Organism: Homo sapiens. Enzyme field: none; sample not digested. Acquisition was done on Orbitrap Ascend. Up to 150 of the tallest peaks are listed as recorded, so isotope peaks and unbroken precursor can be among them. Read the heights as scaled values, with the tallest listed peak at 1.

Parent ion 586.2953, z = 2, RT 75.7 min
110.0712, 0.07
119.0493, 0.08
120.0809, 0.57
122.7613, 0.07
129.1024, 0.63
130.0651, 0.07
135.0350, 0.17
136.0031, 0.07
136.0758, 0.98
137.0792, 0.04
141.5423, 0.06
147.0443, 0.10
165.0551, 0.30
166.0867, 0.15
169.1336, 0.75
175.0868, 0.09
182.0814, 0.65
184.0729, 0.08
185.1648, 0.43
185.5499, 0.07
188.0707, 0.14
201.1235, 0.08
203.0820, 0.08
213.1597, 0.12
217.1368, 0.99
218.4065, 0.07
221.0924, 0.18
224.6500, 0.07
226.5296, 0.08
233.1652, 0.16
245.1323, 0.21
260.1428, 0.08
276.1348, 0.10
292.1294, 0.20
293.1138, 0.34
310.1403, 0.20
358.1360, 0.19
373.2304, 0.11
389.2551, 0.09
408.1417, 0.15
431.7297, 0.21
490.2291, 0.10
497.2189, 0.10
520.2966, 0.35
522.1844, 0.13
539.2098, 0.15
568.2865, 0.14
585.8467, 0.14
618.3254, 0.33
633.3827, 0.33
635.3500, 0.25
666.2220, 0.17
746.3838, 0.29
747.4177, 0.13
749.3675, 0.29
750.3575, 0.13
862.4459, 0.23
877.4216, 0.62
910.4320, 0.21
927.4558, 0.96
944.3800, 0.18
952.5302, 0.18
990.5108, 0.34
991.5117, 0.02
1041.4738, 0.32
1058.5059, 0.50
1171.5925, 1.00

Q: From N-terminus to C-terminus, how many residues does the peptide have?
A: The peptide has 9 residues.

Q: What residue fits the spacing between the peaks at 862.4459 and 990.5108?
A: gap=128.0649; residue=glutamine (Q); residue mass=128.0586

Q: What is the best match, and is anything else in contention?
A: IMKFINDQY, probability 99%

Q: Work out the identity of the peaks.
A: 182.0814 -> y1+, 310.1403 -> y2+, 539.2098 -> y4+, 927.4558 -> y7+, 1058.5059 -> y8+, 245.1323 -> b2+, 373.2304 -> b3+, 520.2966 -> b4+, 633.3827 -> b5+, 747.4177 -> b6+, 862.4459 -> b7+, 431.7297 -> b7++, 990.5108 -> b8+, 292.1294 -> y2-H2O+, 293.1138 -> y2-NH3+, 408.1417 -> y3-NH3+, 522.1844 -> y4-NH3+, 910.4320 -> y7-NH3+, 1041.4738 -> y8-NH3+, 217.1368 -> a2+, 260.1428 -> int(MK), 358.1360 -> int(NDQ), 389.2551 -> int(KFI), 490.2291 -> int(FIND), 120.0809 -> imm F, 136.0758 -> imm Y, 137.0792 -> imm Y M+1, 991.5117 -> b8+ M+1